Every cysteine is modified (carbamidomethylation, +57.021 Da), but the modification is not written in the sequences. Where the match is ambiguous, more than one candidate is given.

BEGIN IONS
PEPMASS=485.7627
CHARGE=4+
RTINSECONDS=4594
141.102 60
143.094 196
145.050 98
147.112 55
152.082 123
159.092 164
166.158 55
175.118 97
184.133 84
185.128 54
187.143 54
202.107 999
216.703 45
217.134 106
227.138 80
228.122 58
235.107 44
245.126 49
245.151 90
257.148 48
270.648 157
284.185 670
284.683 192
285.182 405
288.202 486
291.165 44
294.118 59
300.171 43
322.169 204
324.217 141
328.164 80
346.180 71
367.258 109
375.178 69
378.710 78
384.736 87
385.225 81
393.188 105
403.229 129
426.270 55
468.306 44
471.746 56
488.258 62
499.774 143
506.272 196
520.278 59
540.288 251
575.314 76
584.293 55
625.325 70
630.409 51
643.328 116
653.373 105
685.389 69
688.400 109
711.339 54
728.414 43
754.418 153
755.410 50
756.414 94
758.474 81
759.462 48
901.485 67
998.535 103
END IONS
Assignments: y_1 175.118 | y_2 288.202 | y_3 403.229 | y_4 540.288 | y_4++ 270.648 | y_5 653.373 | y_6 754.418 | y_7 901.485 | y_8 998.535 | y_8++ 499.774 | b_2 294.118 | b_3 393.188 | b_4 506.272 | b_5 643.328 | b_5++ 322.169 | b_6 756.414 | b_6++ 378.710 | b_7++ 471.746 | b_8++ 520.278 | y_9-NH3++ 584.293 | b_3-H2O 375.178 | b_4-H2O 488.258 | b_4-NH3++ 245.126 | b_5-H2O 625.325 | a_1 152.082 | a_6 728.414 | int LW 300.171 | W immonium 159.092
Sequences that fit:
1. (ac)-HNVLHLWPFTIHDLR	80%

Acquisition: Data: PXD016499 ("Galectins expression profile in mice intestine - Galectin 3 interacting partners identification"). Sample source (organism): Mus musculus. Experimental condition: strain: C57BL/6; material: jejunum enterocytes. The proteins had been digested by trypsin. Fragmentation mode: HCD.